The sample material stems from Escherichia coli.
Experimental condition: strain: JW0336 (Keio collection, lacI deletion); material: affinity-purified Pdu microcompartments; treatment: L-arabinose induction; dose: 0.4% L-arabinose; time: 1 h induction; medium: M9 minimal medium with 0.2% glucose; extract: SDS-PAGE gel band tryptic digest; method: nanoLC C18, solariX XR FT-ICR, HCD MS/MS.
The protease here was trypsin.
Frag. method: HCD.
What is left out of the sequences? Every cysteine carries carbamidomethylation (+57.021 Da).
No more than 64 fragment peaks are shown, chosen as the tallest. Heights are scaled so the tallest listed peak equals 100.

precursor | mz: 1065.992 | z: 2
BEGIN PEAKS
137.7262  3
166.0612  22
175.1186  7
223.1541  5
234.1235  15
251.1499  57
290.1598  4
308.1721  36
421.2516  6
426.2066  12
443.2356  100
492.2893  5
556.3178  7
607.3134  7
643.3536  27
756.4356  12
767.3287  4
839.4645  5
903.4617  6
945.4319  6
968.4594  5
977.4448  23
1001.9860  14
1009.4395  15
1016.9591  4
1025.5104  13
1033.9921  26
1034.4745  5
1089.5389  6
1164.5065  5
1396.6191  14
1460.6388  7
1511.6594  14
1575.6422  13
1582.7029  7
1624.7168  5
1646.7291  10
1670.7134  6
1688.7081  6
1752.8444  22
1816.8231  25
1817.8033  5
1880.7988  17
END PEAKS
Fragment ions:
  175.1186 y1
  443.2356 y4
  556.3178 y5
  643.3536 y6
  756.4356 y7
  903.4617 y8
  1089.5389 y10
  1880.7988 y17
  1009.4395 y18^2+
  251.1499 b2
  308.1721 b3
  421.2516 b4
  492.2893 b5
  607.3134 b6
  1575.6422 b14
  426.2066 y4-NH3
  839.4645 y8-CH4SO
  1646.7291 y15-CH4SO
  1816.8231 y17-CH4SO
  977.4448 y18-CH4SO^2+
  290.1598 b3-H2O
  1164.5065 b11-CH4SO
  1511.6594 b14-CH4SO
  1670.7134 b15-H2O
  223.1541 a2
  1033.9921 precursor-CH4SO^2+
What it could be:
* IHGLADCM(+15.99)QGEM(+15.99)ISLPGNR [99%]
PTMs: oxidation on M8 and oxidation on M12
Formula: C86H143N27O30S3
Monoisotopic mass: 2129.9656 Da
From protein: ATP synthase subunit alpha (atpA, P0ABB2)
Position in protein: 41-59
Species: Escherichia coli
Measured neutral mass: 2129.969 Da
Residues the ladder does not order: C7-Q9, G10-E11, P16-N18